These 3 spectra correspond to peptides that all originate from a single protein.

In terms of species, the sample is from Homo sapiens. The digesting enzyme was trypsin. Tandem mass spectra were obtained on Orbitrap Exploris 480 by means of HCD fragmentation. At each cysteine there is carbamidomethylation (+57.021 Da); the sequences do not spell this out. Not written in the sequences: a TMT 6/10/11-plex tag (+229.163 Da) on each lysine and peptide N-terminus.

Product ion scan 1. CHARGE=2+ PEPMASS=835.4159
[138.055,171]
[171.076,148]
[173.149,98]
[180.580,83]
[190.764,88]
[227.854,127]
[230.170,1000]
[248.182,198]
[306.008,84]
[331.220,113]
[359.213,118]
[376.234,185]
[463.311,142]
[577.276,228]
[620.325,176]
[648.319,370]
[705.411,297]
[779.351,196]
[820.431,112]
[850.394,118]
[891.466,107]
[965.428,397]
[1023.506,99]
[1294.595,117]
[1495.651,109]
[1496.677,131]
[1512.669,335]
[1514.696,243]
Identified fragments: [(463.311, "y2"), (705.411, "y4"), (820.431, "y5"), (891.466, "y6"), (359.213, "b1"), (577.276, "b2"), (648.319, "b3"), (779.351, "b4"), (850.394, "b5"), (965.428, "b6"), (1294.595, "y9-NH3"), (331.220, "a1"), (620.325, "a3"), (230.170, "cleaved tag")]
Possible identities:
  EW(diox)AMADNQSK - 90%

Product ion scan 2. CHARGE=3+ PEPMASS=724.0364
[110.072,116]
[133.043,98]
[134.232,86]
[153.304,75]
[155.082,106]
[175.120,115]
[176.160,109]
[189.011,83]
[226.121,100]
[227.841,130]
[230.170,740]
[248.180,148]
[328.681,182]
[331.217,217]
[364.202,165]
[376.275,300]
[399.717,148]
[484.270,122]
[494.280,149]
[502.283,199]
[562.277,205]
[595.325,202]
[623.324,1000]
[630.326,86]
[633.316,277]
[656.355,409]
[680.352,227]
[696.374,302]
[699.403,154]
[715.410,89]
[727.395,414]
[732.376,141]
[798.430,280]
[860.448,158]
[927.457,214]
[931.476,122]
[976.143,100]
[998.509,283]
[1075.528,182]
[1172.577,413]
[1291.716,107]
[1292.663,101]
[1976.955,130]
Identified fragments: [(175.120, "y1"), (562.277, "y5"), (633.316, "y6"), (732.376, "y7"), (860.448, "y8"), (931.476, "y9"), (1075.528, "y11"), (1172.577, "y12"), (502.283, "b4"), (656.355, "b6"), (727.395, "b7"), (798.430, "b8"), (927.457, "b9"), (998.509, "b10"), (484.270, "b4-H2O"), (1292.663, "b14-H2O"), (699.403, "a7"), (155.082, "internal PG"), (133.043, "imm(C(cam))"), (230.170, "cleaved tag")]
Possible identities:
  AGGSPGAAEAPGSAQVAGLCGR - 99%

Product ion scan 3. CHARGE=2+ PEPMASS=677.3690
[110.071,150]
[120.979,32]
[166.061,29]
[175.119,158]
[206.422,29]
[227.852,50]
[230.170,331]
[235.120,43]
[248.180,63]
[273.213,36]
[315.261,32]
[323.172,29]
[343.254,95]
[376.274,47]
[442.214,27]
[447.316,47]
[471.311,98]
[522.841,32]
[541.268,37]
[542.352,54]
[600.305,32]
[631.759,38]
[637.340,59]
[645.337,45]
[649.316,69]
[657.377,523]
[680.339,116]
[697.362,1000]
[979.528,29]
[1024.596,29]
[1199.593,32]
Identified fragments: [(175.119, "y1"), (600.305, "y5"), (697.362, "y6"), (442.214, "y8^2+"), (343.254, "b1"), (471.311, "b2"), (542.352, "b3"), (657.377, "b4"), (979.528, "b7"), (680.339, "y6-NH3"), (315.261, "a1"), (323.172, "internal PPQ"), (230.170, "cleaved tag")]
Possible identities:
  LQADPPQAER - 99%

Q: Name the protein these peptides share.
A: Amyloid beta precursor like protein 1 (APLP1, P51693).

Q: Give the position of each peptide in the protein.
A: AGGSPGAAEAPGSAQVAGLCGR (41-62), EWAMADNQSK (331-340), LQADPPQAER (399-408).

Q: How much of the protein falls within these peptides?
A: 42 of 650 amino acid residues (6%).